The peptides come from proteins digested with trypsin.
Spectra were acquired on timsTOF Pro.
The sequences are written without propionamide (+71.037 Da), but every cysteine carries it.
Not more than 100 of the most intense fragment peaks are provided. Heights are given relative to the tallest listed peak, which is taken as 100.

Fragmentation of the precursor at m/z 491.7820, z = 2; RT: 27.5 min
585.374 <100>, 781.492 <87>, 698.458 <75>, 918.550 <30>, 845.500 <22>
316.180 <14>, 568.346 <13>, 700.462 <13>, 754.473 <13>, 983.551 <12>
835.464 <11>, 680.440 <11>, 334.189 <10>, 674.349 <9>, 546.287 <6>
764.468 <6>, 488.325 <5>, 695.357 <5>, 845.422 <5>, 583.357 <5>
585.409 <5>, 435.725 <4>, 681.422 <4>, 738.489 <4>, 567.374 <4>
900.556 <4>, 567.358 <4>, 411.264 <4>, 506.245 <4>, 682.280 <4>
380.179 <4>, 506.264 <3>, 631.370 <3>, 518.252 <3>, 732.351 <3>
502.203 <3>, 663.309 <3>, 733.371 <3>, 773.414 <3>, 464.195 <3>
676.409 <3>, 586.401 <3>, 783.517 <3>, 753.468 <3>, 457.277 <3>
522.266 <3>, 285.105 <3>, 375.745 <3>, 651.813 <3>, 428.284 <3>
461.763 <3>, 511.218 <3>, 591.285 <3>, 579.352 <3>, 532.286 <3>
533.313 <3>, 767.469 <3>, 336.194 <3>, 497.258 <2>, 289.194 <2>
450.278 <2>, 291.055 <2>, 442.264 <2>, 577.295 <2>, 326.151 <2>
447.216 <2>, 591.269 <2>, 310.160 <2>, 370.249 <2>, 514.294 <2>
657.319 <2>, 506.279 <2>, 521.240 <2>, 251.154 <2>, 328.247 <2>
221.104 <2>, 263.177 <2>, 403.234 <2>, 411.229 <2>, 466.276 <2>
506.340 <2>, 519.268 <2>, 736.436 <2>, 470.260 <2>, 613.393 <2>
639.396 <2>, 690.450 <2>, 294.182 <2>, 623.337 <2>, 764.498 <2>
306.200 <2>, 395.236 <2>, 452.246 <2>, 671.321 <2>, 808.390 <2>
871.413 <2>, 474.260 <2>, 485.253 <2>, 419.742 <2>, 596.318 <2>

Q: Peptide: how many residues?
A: Residue count: 8.

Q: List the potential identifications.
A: HM(+15.99)LPTVLR (confidence 0.99)

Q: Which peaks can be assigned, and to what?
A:
221.104 b2-CH4SO
285.105 b2
334.189 b3-CH4SO
370.249 y3-NH3
380.179 b3-H2O
411.264 internal LPTV
488.325 y4
567.358 y5-H2O
568.346 y5-NH3
585.374 y5
680.440 y6-H2O
681.422 y6-NH3
695.357 b6
698.458 y6
845.500 y7

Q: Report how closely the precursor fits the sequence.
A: The calculated m/z equals 491.7788; accordingly, the error equals +6.6 ppm.